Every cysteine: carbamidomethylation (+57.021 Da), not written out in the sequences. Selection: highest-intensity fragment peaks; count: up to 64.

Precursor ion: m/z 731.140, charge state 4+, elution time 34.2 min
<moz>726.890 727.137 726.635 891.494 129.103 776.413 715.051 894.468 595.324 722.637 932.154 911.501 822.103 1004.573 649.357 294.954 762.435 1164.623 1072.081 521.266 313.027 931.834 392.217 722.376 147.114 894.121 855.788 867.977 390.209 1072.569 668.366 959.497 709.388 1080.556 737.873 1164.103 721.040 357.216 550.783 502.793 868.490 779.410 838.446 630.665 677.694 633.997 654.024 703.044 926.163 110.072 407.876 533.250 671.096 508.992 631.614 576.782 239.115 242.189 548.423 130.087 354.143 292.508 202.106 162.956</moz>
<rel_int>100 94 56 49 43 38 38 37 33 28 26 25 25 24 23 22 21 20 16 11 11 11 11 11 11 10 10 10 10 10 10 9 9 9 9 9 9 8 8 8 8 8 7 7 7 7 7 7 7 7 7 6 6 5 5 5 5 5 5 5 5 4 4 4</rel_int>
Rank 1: KIDTHPSPSHSSTVKDSLIELKESSAK (confidence 99%)
Calculated mass: 2920.5142 Da; Cleavages seen: 15 of 26; From protein: THO complex subunit 2 (THOC2, Q8NI27); Organism: Homo sapiens; Measured neutral mass: 2920.531 Da; Order taken from the database: K1-I2, P6-S7, P8-H10, S12-V14, K15-L18, S24-A26
Marked peaks:
147.114 → y1
392.217 → y4
521.266 → y5
649.357 → y6
762.435 → y7
891.494 → y8
1004.573 → y9
502.793 → y9^2+
867.977 → y16^2+
911.501 → y17^2+
1072.081 → y20^2+
715.051 → y20^3+
776.413 → y22^3+
822.103 → y23^3+
855.788 → y24^3+
894.121 → y25^3+
242.189 → b2
357.216 → b3
595.324 → b5
779.410 → b7
390.209 → b7^2+
550.783 → b10^2+
737.873 → b14^2+
959.497 → b18^2+
677.694 → b19^3+
1080.556 → b20^2+
129.103 → y1-H2O
130.087 → y1-NH3
726.635 → parent-H2O^4+
726.890 → parent-NH3^4+
239.115 → internal TH
354.143 → internal DTH
110.072 → immonium H
727.137 → parent-NH3^4+ M+1

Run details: Source species: Homo sapiens. Digested with trypsin. These are HCD spectra.